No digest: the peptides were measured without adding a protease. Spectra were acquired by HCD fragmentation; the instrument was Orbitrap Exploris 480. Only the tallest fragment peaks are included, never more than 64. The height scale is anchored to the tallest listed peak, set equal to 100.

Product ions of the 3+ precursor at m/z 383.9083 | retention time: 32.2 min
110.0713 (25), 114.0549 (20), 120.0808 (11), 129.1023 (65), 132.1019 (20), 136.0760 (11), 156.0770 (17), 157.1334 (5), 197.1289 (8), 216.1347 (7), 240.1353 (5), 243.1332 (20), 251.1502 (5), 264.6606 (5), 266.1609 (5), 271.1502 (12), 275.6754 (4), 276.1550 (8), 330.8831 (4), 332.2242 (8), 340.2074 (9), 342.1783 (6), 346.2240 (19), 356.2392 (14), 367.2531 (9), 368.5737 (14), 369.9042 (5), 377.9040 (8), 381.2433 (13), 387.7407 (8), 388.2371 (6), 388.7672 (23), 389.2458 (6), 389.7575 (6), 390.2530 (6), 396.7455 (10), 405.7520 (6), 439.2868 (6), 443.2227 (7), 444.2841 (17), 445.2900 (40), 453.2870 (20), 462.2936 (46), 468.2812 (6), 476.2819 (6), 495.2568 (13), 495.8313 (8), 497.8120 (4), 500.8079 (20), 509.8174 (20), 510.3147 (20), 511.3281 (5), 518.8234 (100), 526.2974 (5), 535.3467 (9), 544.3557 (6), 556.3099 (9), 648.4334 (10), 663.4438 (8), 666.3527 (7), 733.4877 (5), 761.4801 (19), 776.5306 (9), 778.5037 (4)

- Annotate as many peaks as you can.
  * 462.29 = y7++
* 445.29 = b7++
* 110.07 = H immonium
* 453.29 = y7-H2O++
* 510.31 = b8++ isotope
* 509.82 = b8++
* 243.13 = y2-H2O
* 114.05 = b1
* 500.81 = b8-H2O++
* 132.10 = y1
* 346.22 = y8+++
* 761.48 = b6
* 381.24 = b6++
* 535.35 = internal KRIH
* 377.90 = precursor-H2O+++
* 526.30 = y4
* 733.49 = a6

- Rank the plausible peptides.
  (+42.01)-ALKRIHKEL (prob. 0.99)